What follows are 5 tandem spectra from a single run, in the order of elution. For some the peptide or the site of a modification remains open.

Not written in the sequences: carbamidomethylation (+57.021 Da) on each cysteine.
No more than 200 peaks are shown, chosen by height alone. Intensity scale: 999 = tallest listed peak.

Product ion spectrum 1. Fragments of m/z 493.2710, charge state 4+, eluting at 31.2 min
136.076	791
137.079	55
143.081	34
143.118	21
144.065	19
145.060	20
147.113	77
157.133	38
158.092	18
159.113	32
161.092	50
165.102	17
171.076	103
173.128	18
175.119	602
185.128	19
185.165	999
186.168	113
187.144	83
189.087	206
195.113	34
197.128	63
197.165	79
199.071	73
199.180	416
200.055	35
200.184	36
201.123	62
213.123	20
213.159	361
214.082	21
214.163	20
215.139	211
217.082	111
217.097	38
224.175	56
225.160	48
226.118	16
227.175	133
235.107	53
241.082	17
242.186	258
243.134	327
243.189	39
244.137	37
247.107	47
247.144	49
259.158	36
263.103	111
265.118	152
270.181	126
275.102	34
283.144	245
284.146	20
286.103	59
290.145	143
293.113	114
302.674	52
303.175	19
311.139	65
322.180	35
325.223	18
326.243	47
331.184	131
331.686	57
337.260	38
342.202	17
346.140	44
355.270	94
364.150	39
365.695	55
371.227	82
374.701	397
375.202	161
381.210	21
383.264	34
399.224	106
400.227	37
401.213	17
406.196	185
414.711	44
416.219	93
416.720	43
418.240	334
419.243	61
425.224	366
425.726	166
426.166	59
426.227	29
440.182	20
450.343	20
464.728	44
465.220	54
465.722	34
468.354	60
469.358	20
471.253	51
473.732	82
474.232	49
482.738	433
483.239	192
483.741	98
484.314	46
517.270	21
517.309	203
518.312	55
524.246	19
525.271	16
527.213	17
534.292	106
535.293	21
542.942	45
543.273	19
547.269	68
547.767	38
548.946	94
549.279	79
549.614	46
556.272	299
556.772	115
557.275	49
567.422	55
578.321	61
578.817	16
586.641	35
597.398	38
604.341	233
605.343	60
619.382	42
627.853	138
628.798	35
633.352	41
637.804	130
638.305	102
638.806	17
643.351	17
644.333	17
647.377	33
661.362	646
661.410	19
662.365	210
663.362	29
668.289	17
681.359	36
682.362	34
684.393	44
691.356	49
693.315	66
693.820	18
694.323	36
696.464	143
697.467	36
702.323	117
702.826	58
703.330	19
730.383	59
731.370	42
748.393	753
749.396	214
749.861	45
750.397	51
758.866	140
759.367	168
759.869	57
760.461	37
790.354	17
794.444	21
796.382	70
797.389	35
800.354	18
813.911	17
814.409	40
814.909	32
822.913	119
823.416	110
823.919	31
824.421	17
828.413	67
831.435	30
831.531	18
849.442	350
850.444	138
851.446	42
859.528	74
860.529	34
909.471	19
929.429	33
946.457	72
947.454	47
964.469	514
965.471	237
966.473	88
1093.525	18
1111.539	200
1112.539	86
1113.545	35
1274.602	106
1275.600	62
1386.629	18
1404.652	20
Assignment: VLIKLEYFN(deam)TSGSVKDR (prob. 99%)
Chemical formula: C89H144N22O28
Cleavages seen: 15 of 16
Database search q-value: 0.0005
Protein: cysteine synthase (cysK, C7GAZ8)
Ion assignments: immonium Y (136.076); immonium Y 13C (137.079); SG internal (145.060); y(1)-NH3 (158.092); TS-CO internal (161.092); TS-H2O internal (171.076); y(1) (175.119); a(2) (185.165); a(2) 13C (186.168); TS internal (189.087); N(deam)T-H2O internal (199.071); LI-CO internal (199.180); LI-CO internal 13C (200.184); b(2) (213.159); b(2) 13C (214.163); LE-CO internal (215.139); N(deam)T internal (217.082); LI internal (227.175); FN(deam)-CO internal (235.107); IK internal (242.186); LE internal (243.134); IK internal 13C (243.189); LE internal 13C (244.137); y(4)(2+) (259.158); FN(deam) internal (263.103); EY-CO internal (265.118); EY-H2O internal (275.102); YF-CO internal (283.144); YF-CO internal 13C (284.146); y(2) (290.145); EY internal (293.113); y(5)(2+) (302.674); y(5)(2+) 13C (303.175); YF internal (311.139); y(6)-H2O(2+) (322.180); b(3) (326.243); y(6)(2+) (331.184); y(6)(2+) 13C (331.686); FN(deam)T-H2O internal (346.140); LIK internal (355.270); FN(deam)T internal (364.150); y(7)-H2O(2+) (365.695); KLE internal (371.227); y(7)(2+) (374.701); y(7)(2+) 13C (375.202); y(3)-H2O (400.227); y(3)-NH3 (401.213); LEY internal (406.196); y(8)-H2O(2+) (416.219); y(8)-H2O(2+) 13C (416.720); y(3) (418.240); y(3) 13C (419.243); y(8)(2+) (425.224); y(8)(2+) 13C (425.726); YFN(deam) internal (426.166); y(8)(2+) 13C2 (426.227); EYF internal (440.182); LIKL internal (468.354); LIKL internal 13C (469.358); y(9)-H2O(2+) (473.732); y(9)-H2O(2+) 13C (474.232); y(9)(2+) (482.738); y(9)(2+) 13C (483.239); y(9)(2+) 13C2 (483.741); IKLE internal (484.314); y(4) (517.309); y(4) 13C (518.312); YFN(deam)T internal (527.213); KLEY internal (534.292); KLEY internal 13C (535.293); y(10)-H2O(2+) (547.269); y(10)-H2O(2+) 13C (547.767); y(14)(3+) (548.946); y(14)(3+) 13C (549.279); y(14)(3+) 13C2 (549.614); y(10)(2+) (556.272); y(10)(2+) 13C (556.772); y(10)(2+) 13C2 (557.275); b(5) (567.422); y(15)(3+) (586.641); y(5) (604.341); y(5) 13C (605.343); y(11)-H2O(2+) (628.798); y(11)(2+) (637.804); y(11)(2+) 13C (638.305); y(11)(2+) 13C2 (638.806); y(6)-H2O (643.351); y(6)-NH3 (644.333); y(6) (661.362); y(6) 13C (662.365); y(6) 13C2 (663.362); y(12)-H2O(2+) (693.315); y(12)-H2O(2+) 13C (693.820); b(6) (696.464); b(6) 13C (697.467); y(12)(2+) (702.323); y(12)(2+) 13C (702.826); y(12)(2+) 13C2 (703.330); y(7)-H2O (730.383); y(7)-NH3 (731.370); y(7) (748.393); y(7) 13C (749.396); y(13)-H2O(2+) (749.861); y(7) 13C2 (750.397); y(13)(2+) (758.866); y(13)(2+) 13C (759.367); y(13)(2+) 13C2 (759.869); y(14)-H2O(2+) (813.911); y(14)(2+) (822.913); y(14)(2+) 13C (823.416); y(14)(2+) 13C2 (823.919); y(14)(2+) 13C3 (824.421); y(8)-H2O (831.435); a(7) (831.531); y(8) (849.442); y(8) 13C (850.444); y(8) 13C2 (851.446); b(7) (859.528); b(7) 13C (860.529); y(9)-H2O (946.457); y(9)-H2O 13C (947.454); y(9) (964.469); y(9) 13C (965.471); y(9) 13C2 (966.473); y(10)-H2O (1093.525); y(10) (1111.539); y(10) 13C (1112.539); y(10) 13C2 (1113.545); y(11) (1274.602); y(11) 13C (1275.600)

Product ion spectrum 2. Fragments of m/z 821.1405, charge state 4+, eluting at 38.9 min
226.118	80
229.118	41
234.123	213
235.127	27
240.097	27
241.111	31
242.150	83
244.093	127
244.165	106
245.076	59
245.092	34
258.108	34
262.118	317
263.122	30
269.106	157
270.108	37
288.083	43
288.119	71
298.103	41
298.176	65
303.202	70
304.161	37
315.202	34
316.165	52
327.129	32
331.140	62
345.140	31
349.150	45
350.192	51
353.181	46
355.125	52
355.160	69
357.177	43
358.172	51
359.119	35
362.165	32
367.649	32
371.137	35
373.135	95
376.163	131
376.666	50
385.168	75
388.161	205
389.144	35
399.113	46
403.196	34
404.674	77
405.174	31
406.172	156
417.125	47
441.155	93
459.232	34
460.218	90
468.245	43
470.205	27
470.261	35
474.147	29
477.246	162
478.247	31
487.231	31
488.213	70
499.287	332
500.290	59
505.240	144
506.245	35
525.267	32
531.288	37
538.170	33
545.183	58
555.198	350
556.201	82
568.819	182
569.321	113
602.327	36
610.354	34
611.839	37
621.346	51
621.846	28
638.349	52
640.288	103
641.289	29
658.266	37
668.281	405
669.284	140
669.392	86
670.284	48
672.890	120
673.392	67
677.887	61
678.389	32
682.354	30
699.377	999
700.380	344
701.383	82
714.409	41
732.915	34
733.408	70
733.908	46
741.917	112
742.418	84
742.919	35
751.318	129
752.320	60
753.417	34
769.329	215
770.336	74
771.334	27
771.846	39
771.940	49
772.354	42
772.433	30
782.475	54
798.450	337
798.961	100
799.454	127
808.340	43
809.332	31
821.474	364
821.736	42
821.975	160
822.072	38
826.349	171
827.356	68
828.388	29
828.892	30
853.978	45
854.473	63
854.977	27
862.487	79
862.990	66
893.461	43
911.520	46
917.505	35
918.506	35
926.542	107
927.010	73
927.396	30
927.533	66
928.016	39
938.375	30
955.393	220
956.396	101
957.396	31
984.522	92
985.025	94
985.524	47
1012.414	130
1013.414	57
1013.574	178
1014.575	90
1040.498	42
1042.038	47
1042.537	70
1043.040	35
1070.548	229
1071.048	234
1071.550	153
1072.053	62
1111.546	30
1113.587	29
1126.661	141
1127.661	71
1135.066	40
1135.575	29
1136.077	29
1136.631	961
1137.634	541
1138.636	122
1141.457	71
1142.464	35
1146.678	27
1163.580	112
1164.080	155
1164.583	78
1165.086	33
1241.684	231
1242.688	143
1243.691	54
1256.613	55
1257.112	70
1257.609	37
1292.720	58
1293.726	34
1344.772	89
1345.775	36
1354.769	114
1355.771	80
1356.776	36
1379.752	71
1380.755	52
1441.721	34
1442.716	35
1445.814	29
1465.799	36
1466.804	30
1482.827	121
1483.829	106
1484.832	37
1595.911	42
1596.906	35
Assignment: HMGDNLTGEGEGDDEQIQIDLSKVPANIER isolated at M+1 (prob. 99%)
Chemical formula: C135H218N40O53S
Cleavages seen: 25 of 29
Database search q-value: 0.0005
Protein: Bacterial stress protein (yceD_2, C7G892)
Ion assignments: ID internal (229.118); EQ-H2O internal (240.097); a(2) (241.111); QI internal (242.150); GEG internal (244.093); DE internal (245.076); EQ internal (258.108); b(2) (269.106); TGE-H2O internal (270.108); GDD internal (288.083); TGE internal (288.119); y(2) (304.161); SKV internal (315.202); TGEG internal (345.140); y(6)(2+) (350.192); DEQ-H2O internal (355.125); QID internal (357.177); GEGD internal (359.119); DEQ internal (373.135); b(7)-H2O(2+) (376.163); b(7)-H2O(2+) 13C (376.666); b(7)(2+) (385.168); b(8)-H2O(2+) (404.674); b(8)-H2O(2+) 13C (405.174); EGDD internal (417.125); b(4) (441.155); IQID internal (470.261); PANIE internal (525.267); y(4) (531.288); b(5)-NH3 (538.170); b(5) (555.198); b(5) 13C (556.201); y(5) (602.327); y(11)(2+) (621.346); y(11)(2+) 13C (621.846); a(6) (640.288); a(6) 13C (641.289); b(6) (668.281); b(6) 13C (669.284); b(6) 13C2 (670.284); y(12)(2+) (677.887); y(12)(2+) 13C (678.389); y(6)-NH3 (682.354); y(6) (699.377); y(6) 13C (700.380); y(6) 13C2 (701.383); y(13)-H2O(2+) (732.915); y(13)-NH3(2+) (733.408); y(13)-NH3(2+) 13C (733.908); y(13)(2+) (741.917); y(13)(2+) 13C (742.418); y(13)(2+) 13C2 (742.919); b(7)-H2O (751.318); b(7)-H2O 13C (752.320); b(7) (769.329); b(7) 13C (770.336); b(7) 13C2 (771.334); y(7) (798.450); y(7) 13C (799.454); b(8)-H2O (808.340); b(8)-NH3 (809.332); b(8) (826.349); b(8) 13C (827.356); y(15)-NH3(2+) (853.978); y(15)-NH3(2+) 13C (854.473); y(15)-NH3(2+) 13C2 (854.977); y(15)(2+) (862.487); y(15)(2+) 13C (862.990); y(8) (926.542); y(16)(2+) (927.010); a(9) (927.396); b(9)-NH3 (938.375); b(9) (955.393); b(9) 13C (956.396); b(9) 13C2 (957.396); y(17)(2+) (984.522); y(17)(2+) 13C (985.025); y(17)(2+) 13C2 (985.524); b(10) (1012.414); b(10) 13C (1013.414); y(9) (1013.574); y(9) 13C (1014.575); y(18)(2+) (1042.038); y(18)(2+) 13C (1042.537); y(18)(2+) 13C2 (1043.040); y(19)(2+) (1070.548); y(19)(2+) 13C (1071.048); y(19)(2+) 13C2 (1071.550); y(19)(2+) 13C3 (1072.053); y(10) (1126.661); y(10) 13C (1127.661); y(20)(2+) (1135.066); y(20)(2+) 13C (1135.575); y(20)(2+) 13C2 (1136.077); b(11) (1141.457); b(11) 13C (1142.464); y(21)(2+) (1163.580); y(21)(2+) 13C (1164.080); y(21)(2+) 13C2 (1164.583); y(21)(2+) 13C3 (1165.086); y(11) (1241.684); y(11) 13C (1242.688); y(11) 13C2 (1243.691); y(23)(2+) (1256.613); y(23)(2+) 13C (1257.112); y(23)(2+) 13C2 (1257.609); y(12) (1354.769); y(12) 13C (1355.771); y(12) 13C2 (1356.776); y(13)-NH3 (1465.799); y(13)-NH3 13C (1466.804); y(13) (1482.827); y(13) 13C (1483.829); y(13) 13C2 (1484.832); y(14) (1595.911); y(14) 13C (1596.906)

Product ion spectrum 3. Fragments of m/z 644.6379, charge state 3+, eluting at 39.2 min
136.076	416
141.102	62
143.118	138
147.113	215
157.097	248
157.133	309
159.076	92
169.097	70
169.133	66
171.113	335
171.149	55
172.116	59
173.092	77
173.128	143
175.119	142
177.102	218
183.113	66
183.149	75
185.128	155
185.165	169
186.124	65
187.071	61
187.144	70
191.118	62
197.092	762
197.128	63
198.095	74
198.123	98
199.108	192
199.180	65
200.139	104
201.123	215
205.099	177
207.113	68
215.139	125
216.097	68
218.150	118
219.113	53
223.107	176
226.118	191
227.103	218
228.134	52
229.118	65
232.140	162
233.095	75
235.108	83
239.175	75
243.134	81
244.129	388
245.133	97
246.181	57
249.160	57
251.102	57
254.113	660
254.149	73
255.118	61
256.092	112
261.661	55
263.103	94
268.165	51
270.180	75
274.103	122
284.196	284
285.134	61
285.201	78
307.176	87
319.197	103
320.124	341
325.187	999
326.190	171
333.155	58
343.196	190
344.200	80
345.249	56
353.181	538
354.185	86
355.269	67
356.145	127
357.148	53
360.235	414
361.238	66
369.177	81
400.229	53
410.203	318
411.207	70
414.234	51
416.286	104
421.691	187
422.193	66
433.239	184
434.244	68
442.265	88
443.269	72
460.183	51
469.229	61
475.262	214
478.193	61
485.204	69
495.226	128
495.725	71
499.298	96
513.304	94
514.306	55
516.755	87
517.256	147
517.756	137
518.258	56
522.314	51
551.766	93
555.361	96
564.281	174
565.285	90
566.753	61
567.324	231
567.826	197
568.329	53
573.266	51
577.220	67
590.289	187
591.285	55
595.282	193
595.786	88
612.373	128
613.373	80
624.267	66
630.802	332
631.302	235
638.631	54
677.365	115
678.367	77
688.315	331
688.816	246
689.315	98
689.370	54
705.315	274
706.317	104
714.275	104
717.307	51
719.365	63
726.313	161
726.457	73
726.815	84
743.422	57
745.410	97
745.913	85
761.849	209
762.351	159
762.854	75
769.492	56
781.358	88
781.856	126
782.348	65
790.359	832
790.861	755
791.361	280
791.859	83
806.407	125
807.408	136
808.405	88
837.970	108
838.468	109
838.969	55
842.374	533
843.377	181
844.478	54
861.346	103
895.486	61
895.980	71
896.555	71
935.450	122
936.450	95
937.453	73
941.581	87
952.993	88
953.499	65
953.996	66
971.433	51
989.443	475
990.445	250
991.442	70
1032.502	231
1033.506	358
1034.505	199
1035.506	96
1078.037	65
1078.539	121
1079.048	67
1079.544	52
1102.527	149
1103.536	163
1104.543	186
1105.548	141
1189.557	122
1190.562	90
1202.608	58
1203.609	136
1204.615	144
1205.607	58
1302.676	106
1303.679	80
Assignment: VN(-nh3)GVGFDASLFHDDDGRK (prob. 75%) / something else (prob. 25%)
Ion assignments: y(1) (147.113); a(2) (169.097); b(2) (197.092); b(2) 13C (198.095); a(3) (226.118); b(3) (254.113); b(3) 13C (255.118); DAS-H2O internal (256.092); DAS internal (274.103); y(2)-H2O (285.201); GFD internal (320.124); a(4) (325.187); a(4) 13C (326.190); b(4) (353.181); b(4) 13C (354.185); y(3) (360.235); y(3) 13C (361.238); b(5) (410.203); b(5) 13C (411.207); y(7)(2+) (421.691); y(7)(2+) 13C (422.193); y(4) (475.262); y(8)(2+) (495.226); y(8)(2+) 13C (495.725); y(9)(2+) (551.766); y(5)-NH3 (573.266); y(5) (590.289); y(10)(2+) (595.282); y(10)(2+) 13C (595.786); y(11)(2+) (630.802); y(11)(2+) 13C (631.302); precursor-H2O(3+) (638.631); y(12)(2+) (688.315); y(12)(2+) 13C (688.816); y(12)(2+) 13C2 (689.315); y(6) (705.315); y(6) 13C (706.317); b(8)-NH3 (726.313); y(13)(2+) (761.849); y(13)(2+) 13C (762.351); y(13)(2+) 13C2 (762.854); y(14)-H2O(2+) (781.358); y(14)-H2O(2+) 13C (781.856); y(14)(2+) (790.359); y(14)(2+) 13C (790.861); y(14)(2+) 13C2 (791.361); y(14)(2+) 13C3 (791.859); y(7) (842.374); y(7) 13C (843.377); y(8)-H2O (971.433); y(8) (989.443); y(8) 13C (990.445); y(8) 13C2 (991.442); y(9) (1102.527); y(9) 13C (1103.536); y(9) 13C2 (1104.543); y(9) 13C3 (1105.548); y(10) (1189.557); y(10) 13C (1190.562)

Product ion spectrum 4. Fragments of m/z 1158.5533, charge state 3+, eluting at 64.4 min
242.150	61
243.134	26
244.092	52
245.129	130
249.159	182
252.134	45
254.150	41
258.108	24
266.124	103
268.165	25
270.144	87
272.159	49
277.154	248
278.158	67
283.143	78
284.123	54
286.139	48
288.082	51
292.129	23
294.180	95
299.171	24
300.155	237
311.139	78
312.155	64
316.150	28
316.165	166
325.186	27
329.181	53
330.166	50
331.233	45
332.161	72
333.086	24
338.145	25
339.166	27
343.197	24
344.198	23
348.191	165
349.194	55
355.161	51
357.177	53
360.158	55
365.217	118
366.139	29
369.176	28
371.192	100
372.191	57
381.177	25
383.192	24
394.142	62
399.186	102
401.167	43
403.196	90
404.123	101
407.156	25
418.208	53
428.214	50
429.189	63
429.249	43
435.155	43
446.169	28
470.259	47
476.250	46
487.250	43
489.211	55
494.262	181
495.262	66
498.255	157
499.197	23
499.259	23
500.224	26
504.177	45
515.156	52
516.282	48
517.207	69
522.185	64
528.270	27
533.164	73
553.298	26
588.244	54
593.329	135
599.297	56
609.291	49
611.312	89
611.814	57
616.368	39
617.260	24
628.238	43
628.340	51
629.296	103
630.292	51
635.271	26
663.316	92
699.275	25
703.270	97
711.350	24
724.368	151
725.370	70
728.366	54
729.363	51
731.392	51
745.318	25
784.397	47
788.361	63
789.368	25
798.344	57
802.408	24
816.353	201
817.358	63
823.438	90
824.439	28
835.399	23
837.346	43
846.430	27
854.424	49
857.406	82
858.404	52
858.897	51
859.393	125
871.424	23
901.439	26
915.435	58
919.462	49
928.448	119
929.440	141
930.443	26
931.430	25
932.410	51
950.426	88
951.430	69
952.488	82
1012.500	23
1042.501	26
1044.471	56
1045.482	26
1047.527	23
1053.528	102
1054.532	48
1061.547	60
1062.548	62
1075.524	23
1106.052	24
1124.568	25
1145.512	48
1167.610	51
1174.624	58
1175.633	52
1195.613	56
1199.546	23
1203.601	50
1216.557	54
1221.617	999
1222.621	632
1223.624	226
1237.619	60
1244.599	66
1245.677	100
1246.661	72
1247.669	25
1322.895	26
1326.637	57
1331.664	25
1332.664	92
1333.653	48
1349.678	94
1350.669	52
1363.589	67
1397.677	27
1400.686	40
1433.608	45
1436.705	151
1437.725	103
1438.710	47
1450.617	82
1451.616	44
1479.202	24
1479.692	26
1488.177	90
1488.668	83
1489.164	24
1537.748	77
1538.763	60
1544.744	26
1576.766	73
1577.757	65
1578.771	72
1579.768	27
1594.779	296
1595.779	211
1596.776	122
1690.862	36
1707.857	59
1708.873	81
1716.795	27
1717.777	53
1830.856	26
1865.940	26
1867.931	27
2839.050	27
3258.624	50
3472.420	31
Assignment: AVEAGCDIIDTAM(ox)SPFALGTSQPATEVMVEAFK isolated at M+1 (prob. 99%)
Chemical formula: C150H238N36O52S3
Cleavages seen: 27 of 32
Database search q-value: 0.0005
Protein: Conserved carboxylase domain protein (RIL182_02104, C7GDI5)
Ion assignments: ALG internal (242.150); PF internal (245.129); PAT-H2O internal (252.134); EAG internal (258.108); PAT internal (270.144); a(3) (272.159); y(2)-NH3 (277.154); y(2)-NH3 13C (278.158); y(2) (294.180); b(3) (300.155); IDT-H2O internal (312.155); PFA internal (316.165); IDT internal (330.166); SPF internal (332.161); GCD internal (333.086); a(4) (343.197); y(3)-NH3 (348.191); y(3)-NH3 13C (349.194); VEAG internal (357.177); EVM internal (360.158); y(3) (365.217); b(4) (371.192); PATE internal (399.186); SPFA internal (403.196); AGCD internal (404.123); TAM(ox)S internal (407.156); b(5) (428.214); PFAL internal (429.249); DTAM(ox) internal (435.155); GCDI internal (446.169); y(4)-H2O (476.250); y(4) (494.262); y(4) 13C (495.262); PATEV internal (498.255); PATEV internal 13C (499.259); b(6) (588.244); y(5) (593.329); y(11)(2+) (611.312); y(11)(2+) 13C (611.814); PATEVM internal (629.296); b(7) (703.270); y(6) (724.368); y(6) 13C (725.370); a(8) (788.361); a(8) 13C (789.368); b(8)-H2O (798.344); b(8) (816.353); b(8) 13C (817.358); y(7) (823.438); y(7) 13C (824.439); a(9) (901.439); b(9) (929.440); b(9) 13C (930.443); y(8) (952.488); b(10) (1044.471); b(10) 13C (1045.482); y(9) (1053.528); y(9) 13C (1054.532); y(10) (1124.568); b(11) (1145.512); y(11)-H2O (1203.601); b(12) (1216.557); y(11) (1221.617); y(11) 13C (1222.621); y(11) 13C2 (1223.624); y(12)-H2O (1331.664); y(12)-H2O 13C (1332.664); y(12) (1349.678); b(13) (1363.589); y(13) (1436.705); b(14) (1450.617); b(14) 13C (1451.616); y(14) (1537.748); y(14) 13C (1538.763); y(15)-H2O (1576.766); y(15)-H2O 13C (1577.757); y(15)-H2O 13C2 (1578.771); y(15)-H2O 13C3 (1579.768); y(15) (1594.779); y(15) 13C (1595.779); y(15) 13C2 (1596.776); y(16) (1707.857); y(16) 13C (1708.873)

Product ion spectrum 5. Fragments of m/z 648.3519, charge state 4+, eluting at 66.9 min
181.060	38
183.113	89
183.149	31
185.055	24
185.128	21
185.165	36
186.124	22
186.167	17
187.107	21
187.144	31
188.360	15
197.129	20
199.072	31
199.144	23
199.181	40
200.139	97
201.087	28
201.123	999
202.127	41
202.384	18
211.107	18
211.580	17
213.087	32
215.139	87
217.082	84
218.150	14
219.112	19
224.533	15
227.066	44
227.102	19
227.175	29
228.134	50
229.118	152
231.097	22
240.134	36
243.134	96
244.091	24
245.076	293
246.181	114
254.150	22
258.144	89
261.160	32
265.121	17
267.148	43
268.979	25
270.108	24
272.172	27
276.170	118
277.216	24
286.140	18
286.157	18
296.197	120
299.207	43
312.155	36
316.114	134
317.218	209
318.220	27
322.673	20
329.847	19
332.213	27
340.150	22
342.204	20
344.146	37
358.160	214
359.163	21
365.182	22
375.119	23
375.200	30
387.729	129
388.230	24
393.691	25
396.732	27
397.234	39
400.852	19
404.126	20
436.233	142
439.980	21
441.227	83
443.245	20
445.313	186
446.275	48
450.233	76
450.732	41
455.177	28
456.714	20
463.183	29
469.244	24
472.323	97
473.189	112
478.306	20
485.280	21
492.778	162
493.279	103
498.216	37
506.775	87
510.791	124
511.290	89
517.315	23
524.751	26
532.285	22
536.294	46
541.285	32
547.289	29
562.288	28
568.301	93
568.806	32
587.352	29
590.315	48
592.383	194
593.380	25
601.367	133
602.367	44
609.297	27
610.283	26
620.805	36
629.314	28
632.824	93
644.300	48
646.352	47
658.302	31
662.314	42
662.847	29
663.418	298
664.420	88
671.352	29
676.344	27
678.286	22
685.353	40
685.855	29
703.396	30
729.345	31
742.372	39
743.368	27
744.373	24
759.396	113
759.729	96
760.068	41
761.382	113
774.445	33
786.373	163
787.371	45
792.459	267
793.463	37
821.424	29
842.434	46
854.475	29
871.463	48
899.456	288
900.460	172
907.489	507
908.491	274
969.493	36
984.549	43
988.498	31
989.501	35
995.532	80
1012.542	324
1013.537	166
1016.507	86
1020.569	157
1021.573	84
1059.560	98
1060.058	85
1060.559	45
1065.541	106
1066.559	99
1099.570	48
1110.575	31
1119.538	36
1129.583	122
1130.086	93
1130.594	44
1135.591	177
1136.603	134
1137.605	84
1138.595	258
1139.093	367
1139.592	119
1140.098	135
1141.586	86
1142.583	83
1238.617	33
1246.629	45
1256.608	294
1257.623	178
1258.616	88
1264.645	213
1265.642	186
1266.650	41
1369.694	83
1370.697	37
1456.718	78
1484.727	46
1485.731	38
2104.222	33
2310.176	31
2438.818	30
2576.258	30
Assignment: LSIGTENIRDIIEDLDEAFKAVK isolated at M+1 (prob. 98%)
Chemical formula: C114H189N29O39
Cleavages seen: 15 of 22
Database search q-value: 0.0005
Protein: L-methionine gamma-lyase (mgl_2, C7GAZ7)
Ion assignments: b(2)-H2O (183.113); II-CO internal (199.181); KA internal (200.139); EA internal (201.087); b(2) (201.123); b(2) 13C (202.127); TE-H2O internal (213.087); IE-CO internal (215.139); ED-CO internal (217.082); AF internal (219.112); ED-H2O internal (227.066); II internal (227.175); NI internal (228.134); DI internal (229.118); TE internal (231.097); SIG-H2O internal (240.134); IE internal (243.134); EN internal (244.091); ED internal (245.076); y(2) (246.181); SIG internal (258.144); FK internal (276.170); b(3)-H2O (296.197); y(3)-H2O (299.207); DEA internal (316.114); y(3) (317.218); y(3) 13C (318.220); y(6)(2+) (332.213); IED-H2O internal (340.150); DII internal (342.204); DLD internal (344.146); IED internal (358.160); IED internal 13C (359.163); y(7)-H2O(2+) (387.729); y(7)-H2O(2+) 13C (388.230); y(7)(2+) (396.732); y(7)(2+) 13C (397.234); y(4) (445.313); FKAV internal (446.275); DEAF internal (463.183); EDLD internal (473.189); b(9)(2+) (492.778); b(9)(2+) 13C (493.279); y(9)(2+) (510.791); y(9)(2+) 13C (511.290); b(10)-H2O(2+) (541.285); y(10)(2+) (568.301); y(10)(2+) 13C (568.806); y(5) (592.383); y(11)(2+) (632.824); y(6) (663.418); y(6) 13C (664.420); y(20)(3+) (759.396); y(20)(3+) 13C (759.729); y(20)(3+) 13C2 (760.068); y(7)-H2O (774.445); y(7) (792.459); y(7) 13C (793.463); b(16)(2+) (899.456); y(8) (907.489); y(8) 13C (908.491); b(9) (984.549); y(9) (1020.569); y(9) 13C (1021.573); y(18)(2+) (1059.560); y(18)(2+) 13C (1060.058); y(18)(2+) 13C2 (1060.559); b(10) (1099.570); y(20)-H2O(2+) (1129.583); y(20)-H2O(2+) 13C (1130.086); y(20)-H2O(2+) 13C2 (1130.594); y(10) (1135.591); y(10) 13C (1136.603); y(10) 13C2 (1137.605); y(20)(2+) (1138.595); y(20)(2+) 13C (1139.093); y(20)(2+) 13C2 (1139.592); y(20)(2+) 13C3 (1140.098); y(11)-H2O (1246.629); y(11) (1264.645); y(11) 13C (1265.642); y(11) 13C2 (1266.650)

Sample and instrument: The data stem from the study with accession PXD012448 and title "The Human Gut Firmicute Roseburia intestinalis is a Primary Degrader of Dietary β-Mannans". The sample analysed here came from Roseburia intestinalis L1-82. Experimental condition: strain: L1-82; genome: PRJNA30005; medium: YCFA with 0.5% glucose; time: mid-exponential phase. Cleaved with trypsin. Run on Q Exactive, fragmented with HCD.